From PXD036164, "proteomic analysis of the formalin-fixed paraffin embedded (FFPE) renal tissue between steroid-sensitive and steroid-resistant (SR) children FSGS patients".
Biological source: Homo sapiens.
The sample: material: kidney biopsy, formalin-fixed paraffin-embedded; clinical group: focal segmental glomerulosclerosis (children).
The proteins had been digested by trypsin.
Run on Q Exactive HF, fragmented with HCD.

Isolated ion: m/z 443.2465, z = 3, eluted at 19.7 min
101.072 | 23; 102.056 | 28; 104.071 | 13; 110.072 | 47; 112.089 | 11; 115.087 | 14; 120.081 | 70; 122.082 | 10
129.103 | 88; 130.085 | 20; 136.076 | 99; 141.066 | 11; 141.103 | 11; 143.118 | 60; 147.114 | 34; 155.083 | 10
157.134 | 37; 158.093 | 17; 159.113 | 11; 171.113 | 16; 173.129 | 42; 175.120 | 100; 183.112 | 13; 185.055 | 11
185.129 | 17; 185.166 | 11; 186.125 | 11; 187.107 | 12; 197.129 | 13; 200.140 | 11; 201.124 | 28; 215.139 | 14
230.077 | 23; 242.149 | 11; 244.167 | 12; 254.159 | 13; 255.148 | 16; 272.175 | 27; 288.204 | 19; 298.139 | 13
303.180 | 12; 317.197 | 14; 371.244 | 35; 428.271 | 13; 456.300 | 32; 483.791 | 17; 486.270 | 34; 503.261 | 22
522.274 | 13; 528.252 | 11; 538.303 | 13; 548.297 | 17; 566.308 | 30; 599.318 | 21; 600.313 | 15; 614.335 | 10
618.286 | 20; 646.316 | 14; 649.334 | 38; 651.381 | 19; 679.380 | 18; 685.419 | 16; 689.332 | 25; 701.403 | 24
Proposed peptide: RPGPGTLYDVPR
Est. probability: 0.99
Modifications: none | Share of listed intensity explained: 29% | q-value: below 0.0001 | Source protein: Breast cancer anti-estrogen resistance protein 1 (BCAR1, P56945) | Neutral mass: 1326.718 Da | Order not fixed by the main ion series: R1-P2, G3-T6
Peak labels:
| m/z | ion |
|---|---|
| 175.120 | y1 |
| 136.076 | Imm-Y |
| 649.334 | y5 |
| 371.244 | y3 |
| 486.270 | y4 |
| 566.308 | b6 |
| 272.175 | y2 |
| 158.093 | y1-NH3 |
| 548.297 | b6-H2O |
| 255.148 | y2-NH3 |
| 254.159 | b2 |
| 112.089 | Imm-R-NH3 |
| 186.125 | y3(2+) |